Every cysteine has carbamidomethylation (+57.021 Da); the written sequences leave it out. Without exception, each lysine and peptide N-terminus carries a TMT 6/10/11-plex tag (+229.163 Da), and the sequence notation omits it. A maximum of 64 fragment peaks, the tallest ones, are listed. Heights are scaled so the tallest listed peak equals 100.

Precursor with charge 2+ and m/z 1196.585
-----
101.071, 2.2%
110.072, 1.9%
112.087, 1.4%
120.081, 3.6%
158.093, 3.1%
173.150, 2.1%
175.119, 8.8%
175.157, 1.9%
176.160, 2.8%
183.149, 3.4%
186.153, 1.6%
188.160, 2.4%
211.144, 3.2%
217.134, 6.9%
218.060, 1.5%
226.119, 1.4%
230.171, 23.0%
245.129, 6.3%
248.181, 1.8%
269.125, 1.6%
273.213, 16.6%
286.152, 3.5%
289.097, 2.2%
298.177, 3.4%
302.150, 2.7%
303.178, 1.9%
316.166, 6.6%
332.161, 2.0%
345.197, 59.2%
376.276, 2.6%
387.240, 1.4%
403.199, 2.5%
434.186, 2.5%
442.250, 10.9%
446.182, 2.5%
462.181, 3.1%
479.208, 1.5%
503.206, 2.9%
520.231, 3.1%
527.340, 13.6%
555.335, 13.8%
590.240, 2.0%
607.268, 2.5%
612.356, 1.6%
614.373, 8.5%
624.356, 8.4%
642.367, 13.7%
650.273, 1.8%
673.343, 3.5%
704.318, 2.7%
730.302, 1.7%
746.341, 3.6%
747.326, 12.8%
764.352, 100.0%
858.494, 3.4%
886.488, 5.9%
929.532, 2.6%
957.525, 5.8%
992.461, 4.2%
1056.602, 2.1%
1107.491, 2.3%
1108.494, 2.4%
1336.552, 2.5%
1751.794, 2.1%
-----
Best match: DPLSPFAVGGDDLDPFGCQR
Certainty: confident, 99%
Other contenders: nothing close
Formula: C102[13C]4H159N26[15N]O34S
Monoisotopic mass: 2391.1368 Da
Matched intensity: 86%
Cleavages seen: 13 of 19
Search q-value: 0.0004
Order not shown by the fragments: P5-F6, G9-D11, L13-D14, P15-F16, G17-C18
Fragment assignments:
-----
101.071, 2.2% = immonium Q
110.072, 1.9% = ?
112.087, 1.4% = immonium R-NH3
120.081, 3.6% = immonium F
158.093, 3.1% = y1-NH3+
173.150, 2.1% = ?
175.119, 8.8% = y1+
175.157, 1.9% = ?
176.160, 2.8% = ?
183.149, 3.4% = internal PL-CO
186.153, 1.6% = ?
188.160, 2.4% = ?
211.144, 3.2% = internal PL
217.134, 6.9% = internal PF-CO
218.060, 1.5% = internal GC
226.119, 1.4% = ?
230.171, 23.0% = cleaved tag
245.129, 6.3% = internal PF
248.181, 1.8% = ?
269.125, 1.6% = ?
273.213, 16.6% = ?
286.152, 3.5% = y2-NH3+
289.097, 2.2% = internal CQ
298.177, 3.4% = internal PLS
302.150, 2.7% = internal PFG
303.178, 1.9% = y2+
316.166, 6.6% = internal PFA
332.161, 2.0% = internal SPF
345.197, 59.2% = b1+
376.276, 2.6% = ?
387.240, 1.4% = ?
403.199, 2.5% = internal SPFA
434.186, 2.5% = ?
442.250, 10.9% = b2+
446.182, 2.5% = y3-NH3+
462.181, 3.1% = internal PFGC
479.208, 1.5% = ?
503.206, 2.9% = y4-NH3+
520.231, 3.1% = y4+
527.340, 13.6% = a3+
555.335, 13.8% = b3+
590.240, 2.0% = internal PFGCQ
607.268, 2.5% = ?
612.356, 1.6% = ?
614.373, 8.5% = a4+
624.356, 8.4% = b4-H2O+
642.367, 13.7% = b4+
650.273, 1.8% = y5-NH3+
673.343, 3.5% = ?
704.318, 2.7% = ?
730.302, 1.7% = ?
746.341, 3.6% = ?
747.326, 12.8% = y6-NH3+
764.352, 100.0% = y6+
858.494, 3.4% = a6+
886.488, 5.9% = b6+
929.532, 2.6% = a7+
957.525, 5.8% = b7+
992.461, 4.2% = y8+
1056.602, 2.1% = b8+
1107.491, 2.3% = y9+
1108.494, 2.4% = y9+ isotope
1336.552, 2.5% = y12+
1751.794, 2.1% = ?
-----

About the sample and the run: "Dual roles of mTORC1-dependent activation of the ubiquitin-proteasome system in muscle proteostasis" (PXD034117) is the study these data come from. The sample derives from Mus musculus. Sample conditions: material: skeletal muscle. The proteins underwent trypsin digestion. MS used: Q Exactive HF.